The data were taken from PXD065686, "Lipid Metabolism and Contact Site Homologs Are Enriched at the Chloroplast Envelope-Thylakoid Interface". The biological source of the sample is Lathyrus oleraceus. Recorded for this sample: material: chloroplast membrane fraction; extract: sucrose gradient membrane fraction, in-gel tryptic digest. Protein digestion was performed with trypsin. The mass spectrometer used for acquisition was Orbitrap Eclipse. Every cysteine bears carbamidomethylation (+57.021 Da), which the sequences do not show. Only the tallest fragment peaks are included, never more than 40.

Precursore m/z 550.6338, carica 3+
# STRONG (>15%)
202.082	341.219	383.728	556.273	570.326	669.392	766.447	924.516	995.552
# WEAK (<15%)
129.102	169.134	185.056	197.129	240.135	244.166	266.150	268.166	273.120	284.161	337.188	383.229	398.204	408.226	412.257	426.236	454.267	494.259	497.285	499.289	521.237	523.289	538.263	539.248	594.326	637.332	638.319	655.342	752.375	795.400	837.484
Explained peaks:
244.166,y2 +PK
341.219,y3 +P
412.257,y4 +A
499.289,y5 +S
570.326,y6 +A
669.392,y7 +V
766.447,y8 +P
383.728,y8^2
837.484,y9 +A
924.516,y10 +S
995.552,y11 +A
202.082,b2 +SN
273.120,b3 +A
556.273,b6 +PSV
655.342,b7 +V
129.102,y1-18
185.056,b2-17
538.263,b6-18
539.248,b6-17
637.332,b7-18
638.319,b7-17
795.400,b9-18
169.134,PV-28 internal
197.129,PV internal
266.150,APP internal
268.166,APV internal
284.161,PSV internal
383.229,PSVV internal
426.236,PVASA internal
454.267,PSVVA internal
523.289,PVASAP internal
Best match: SNAPSVVASAPVASAPPK
Reliability: very strong
Error: +0.7 ppm; Share of listed intensity explained: 89%; Bonds covered: 13 of 17; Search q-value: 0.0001; Taxon: Pisum sativum; Neutral mass: 1648.880 Da; Order not shown by the fragments: S1-N2, P4-V6, P17-K18